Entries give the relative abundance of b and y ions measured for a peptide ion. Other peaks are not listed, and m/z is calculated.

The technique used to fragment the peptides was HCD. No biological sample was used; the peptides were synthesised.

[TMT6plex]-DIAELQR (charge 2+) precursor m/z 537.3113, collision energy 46
175.119: 100 (y(1))
303.178: 12 (y(2))
345.197: 91 (b(1))
416.262: 32 (y(3))
458.281: 66 (b(2))
529.318: 85 (b(3))
545.304: 5 (y(4))
616.341: 12 (y(5))
658.361: 93 (b(4))
729.425: 40 (y(6))
771.445: 7 (b(5))

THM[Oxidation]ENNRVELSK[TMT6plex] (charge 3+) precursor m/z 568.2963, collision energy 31
239.114: 59 (b(2))
376.276: 4 (y(1))
386.149: 4 (b(3))
450.193: 4 (b(7)^2)
463.308: 9 (y(2))
480.806: 2 (y(6)^2)
499.727: 3 (b(8)^2)
515.192: 1 (b(4))
537.827: 2 (y(7)^2)
564.249: 5 (b(9)^2)
576.392: 8 (y(3))
594.849: 12 (y(8)^2)
620.791: 2 (b(10)^2)
659.370: 36 (y(9)^2)
705.434: 5 (y(4))
732.888: 100 (y(10)^2)
801.417: 1 (y(11)^2)
804.503: 4 (y(5))

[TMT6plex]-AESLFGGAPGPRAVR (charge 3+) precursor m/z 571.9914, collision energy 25
175.119: 61 (y(1))
301.207: 8 (b(1))
376.730: 26 (y(7)^2)
430.250: 13 (b(2))
440.759: 3 (y(9)^2)
517.282: 11 (b(3))
542.804: 8 (y(11)^2)
599.346: 5 (y(12)^2)
630.366: 32 (b(4))
642.862: 26 (y(13)^2)
685.375: 5 (b(12)^2)
707.383: 24 (y(14)^2)
720.893: 8 (b(13)^2)
752.453: 11 (y(7))
770.428: 100 (b(14)^2)
777.434: 11 (b(5))
834.456: 5 (b(6))
891.477: 26 (b(7))
962.514: 34 (b(8))

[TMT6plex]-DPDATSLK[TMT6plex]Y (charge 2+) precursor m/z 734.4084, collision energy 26
345.197: 100 (b(1))
442.250: 2 (b(2))
539.339: 12 (y(2))
557.277: 56 (b(3))
562.313: 4 (y(8)^2)
628.314: 8 (b(4))
643.871: 44 (b(8)^2)
652.423: 7 (y(3))
729.362: 7 (b(5))
739.455: 14 (y(4))
816.394: 5 (b(6))
840.503: 8 (y(5))
911.540: 46 (y(6))
929.478: 7 (b(7))
1026.567: 3 (y(7))
1123.620: 74 (y(8))

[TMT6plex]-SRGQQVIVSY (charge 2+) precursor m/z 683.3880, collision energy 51
182.081: 73 (y(1))
269.113: 28 (y(2))
317.202: 19 (b(1))
393.725: 97 (b(5)^2)
443.259: 15 (b(6)^2)
473.303: 13 (b(2))
530.325: 82 (b(3))
658.383: 100 (b(4))
786.442: 87 (b(5))
885.510: 19 (b(6))

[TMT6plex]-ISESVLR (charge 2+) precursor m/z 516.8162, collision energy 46
175.119: 100 (y(1))
288.203: 9 (y(2))
343.254: 23 (b(1))
387.271: 4 (y(3))
430.286: 19 (b(2))
474.303: 25 (y(4))
559.329: 58 (b(3))
603.346: 4 (y(5))
646.361: 85 (b(4))
690.378: 19 (y(6))
745.429: 13 (b(5))

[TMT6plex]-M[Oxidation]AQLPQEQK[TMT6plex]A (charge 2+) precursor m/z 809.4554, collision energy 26
377.206: 22 (b(1))
447.313: 11 (y(2))
575.371: 11 (y(3))
576.301: 22 (b(3))
689.385: 56 (b(4))
764.932: 33 (b(9)^2)
929.525: 100 (y(6))
1042.609: 22 (y(7))
1241.705: 11 (y(9))

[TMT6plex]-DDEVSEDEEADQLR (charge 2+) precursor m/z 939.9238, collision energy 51
175.119: 63 (y(1))
288.203: 9 (y(2))
345.197: 37 (b(1))
416.262: 28 (y(3))
460.224: 100 (b(2))
531.289: 1 (y(4))
589.267: 63 (b(3))
602.326: 4 (y(5))
688.335: 17 (b(4))
731.368: 3 (y(6))
775.367: 8 (b(5))
860.411: 3 (y(7))
904.410: 3 (b(6))
1019.437: 10 (b(7))
1148.479: 1 (b(8))